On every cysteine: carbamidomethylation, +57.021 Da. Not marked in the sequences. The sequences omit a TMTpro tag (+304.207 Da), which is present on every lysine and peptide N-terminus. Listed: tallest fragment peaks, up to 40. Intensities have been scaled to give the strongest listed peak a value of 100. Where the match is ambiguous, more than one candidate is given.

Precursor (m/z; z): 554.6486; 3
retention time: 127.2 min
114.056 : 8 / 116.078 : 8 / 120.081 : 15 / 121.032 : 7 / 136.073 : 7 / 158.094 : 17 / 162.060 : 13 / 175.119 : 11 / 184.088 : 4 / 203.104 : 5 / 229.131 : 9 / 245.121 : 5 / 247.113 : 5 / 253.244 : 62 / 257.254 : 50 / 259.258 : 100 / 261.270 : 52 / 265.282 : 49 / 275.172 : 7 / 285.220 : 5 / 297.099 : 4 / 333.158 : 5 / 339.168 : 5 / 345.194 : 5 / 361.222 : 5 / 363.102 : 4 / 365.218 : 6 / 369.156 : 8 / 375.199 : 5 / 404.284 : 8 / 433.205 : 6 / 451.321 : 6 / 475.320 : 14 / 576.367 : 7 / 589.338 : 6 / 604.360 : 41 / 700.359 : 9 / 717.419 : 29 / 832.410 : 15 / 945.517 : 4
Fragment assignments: y1 = 175.12, y3 = 361.22, y5 = 589.34, y7 = 832.41, y8 = 945.52, b1 = 404.28, b2 = 475.32, b3 = 604.36, y1-NH3 = 158.09, y2-NH3 = 245.12, y6-NH3 = 700.36, a3 = 576.37
Candidates, best first:
1. VAELLDQEVVSR	99%
Modifications: only the fixed ones; Formula: C66[13C]7H125N17[15N]2O24; Monoisotopic mass: 1660.9320 Da; Mass error: -4.8 ppm; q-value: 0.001

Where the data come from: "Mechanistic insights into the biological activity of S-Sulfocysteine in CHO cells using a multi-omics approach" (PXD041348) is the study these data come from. The specimen is from Cricetulus griseus. Sample details: run type: fraction series; strain: CHO-K1 GS; material: cells; extract: tryptic peptides, high pH reversed-phase fraction; fraction: fraction 2. The protease here was trypsin. The instrument was timsTOF Pro.